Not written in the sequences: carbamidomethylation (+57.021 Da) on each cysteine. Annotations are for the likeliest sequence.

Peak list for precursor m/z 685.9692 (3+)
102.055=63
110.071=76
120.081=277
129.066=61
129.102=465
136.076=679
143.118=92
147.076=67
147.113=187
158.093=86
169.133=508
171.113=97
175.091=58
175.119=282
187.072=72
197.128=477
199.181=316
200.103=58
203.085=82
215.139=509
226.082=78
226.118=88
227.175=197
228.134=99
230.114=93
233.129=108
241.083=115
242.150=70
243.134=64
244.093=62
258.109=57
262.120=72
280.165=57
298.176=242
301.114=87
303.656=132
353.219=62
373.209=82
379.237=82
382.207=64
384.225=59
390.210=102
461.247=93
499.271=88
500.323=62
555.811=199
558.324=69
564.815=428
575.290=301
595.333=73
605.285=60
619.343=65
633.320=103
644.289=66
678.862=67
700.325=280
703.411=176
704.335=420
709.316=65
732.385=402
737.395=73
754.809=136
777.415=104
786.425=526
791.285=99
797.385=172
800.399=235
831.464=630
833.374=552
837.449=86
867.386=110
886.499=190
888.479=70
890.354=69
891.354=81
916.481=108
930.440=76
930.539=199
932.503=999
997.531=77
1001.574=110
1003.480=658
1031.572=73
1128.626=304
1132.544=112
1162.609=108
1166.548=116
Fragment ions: y1 175.12; y3 390.21; y4 461.25; y5 575.29; y6 704.34; y7 833.37; y9 1003.48; y10 1166.55; b2 203.09; b7 791.29; b8 890.35; y1-NH3 158.09; a2 175.09; immonium E 102.06; immonium Y 136.08
Proposed sequence: MATDEENVYGLEENAQSR
Estimated confidence: 99%
Formula: C83H130N24O35S; Theoretical neutral mass: 2054.8851 Da; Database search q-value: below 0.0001; Protein: GTPase IMAP family member 1 (GIMAP1, Q8WWP7); Location: 6-23; Order not shown by the fragments: M1-A2, T3-N7, G10-L11, Q16-S17

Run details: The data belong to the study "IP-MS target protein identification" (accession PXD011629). The sample: material: SDS-PAGE gel band of immunoprecipitate; treatment: immunoprecipitation with monoclonal antibody; extract: antibody pull-down, in-gel digest. Proteins were proteolysed with trypsin. Dissociation method: HCD.